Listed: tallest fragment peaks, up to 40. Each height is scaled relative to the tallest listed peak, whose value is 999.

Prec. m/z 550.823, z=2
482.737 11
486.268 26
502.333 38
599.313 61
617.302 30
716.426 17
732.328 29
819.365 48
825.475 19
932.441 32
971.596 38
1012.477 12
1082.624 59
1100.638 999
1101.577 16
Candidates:
1) ERVVDLLTR	0.90
Modifications: none | Elemental formula: C47H85N15O15 | Monoisotopic mass: 1099.6350 Da | Protein: Catalase (Amuc_2070, B2UPA8) | Protein's organism: Akkermansia muciniphila | Measured neutral mass: 1099.631 Da | Stretches of unproven order: R2-V3, V4-D5, T8-R9
Fragment matches: 502.333 y4, 716.426 y6, 971.596 y8, 599.313 b5, 825.475 b7, 1100.638 prec

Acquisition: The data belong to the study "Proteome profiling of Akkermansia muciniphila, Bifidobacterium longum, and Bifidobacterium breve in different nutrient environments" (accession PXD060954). Sample origin: Akkermansia muciniphila ATCC BAA-835. The sample: strain: ATCC BAA-835; treatment: monoculture; medium: BHI base medium; material: cell pellet; time: 24 h. Proteins were proteolysed with trypsin. Tandem mass spectra were obtained on timsTOF Pro.